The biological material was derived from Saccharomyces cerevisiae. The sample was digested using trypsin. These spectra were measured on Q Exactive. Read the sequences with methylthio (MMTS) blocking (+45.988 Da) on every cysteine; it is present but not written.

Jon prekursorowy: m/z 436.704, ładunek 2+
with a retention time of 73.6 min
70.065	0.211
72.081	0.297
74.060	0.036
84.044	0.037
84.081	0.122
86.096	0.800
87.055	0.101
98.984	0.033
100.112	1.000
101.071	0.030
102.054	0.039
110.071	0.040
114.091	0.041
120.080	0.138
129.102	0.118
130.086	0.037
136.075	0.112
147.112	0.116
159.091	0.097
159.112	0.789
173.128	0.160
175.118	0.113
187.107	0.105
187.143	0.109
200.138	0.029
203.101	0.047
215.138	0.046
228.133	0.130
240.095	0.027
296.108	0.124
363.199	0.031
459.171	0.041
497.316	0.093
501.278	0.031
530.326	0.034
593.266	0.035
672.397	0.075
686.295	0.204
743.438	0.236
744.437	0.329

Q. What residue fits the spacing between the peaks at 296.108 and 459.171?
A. It works out to 163.063, which fits tyrosine (Y) (residue mass 163.063).

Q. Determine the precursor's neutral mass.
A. Taking the proton mass 1.00728 off the m/z and then multiplying by 2 gives 871.393 Da.

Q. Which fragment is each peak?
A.
147.112	y(1)
296.108	y(2)
459.171	y(3)
686.295	y(6)
187.107	b(2)
129.102	y(1)-18
130.086	y(1)-17
159.112	a(2)
228.133	internal GGL
72.081	V immonium
84.081	K-17 immonium
86.096	L/I immonium
136.075	Y immonium

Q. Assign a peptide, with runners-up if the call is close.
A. SVGGLYCK (confidence 90%)

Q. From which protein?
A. Beta-glucosidase-like protein NCA3, mitochondrial (NCA3, P46955), residues 151 to 158; the same sequence is also encoded elsewhere (other genes: 1).

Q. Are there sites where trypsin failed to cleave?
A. No site was missed.

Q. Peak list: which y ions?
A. y1, y2, y3 and y6.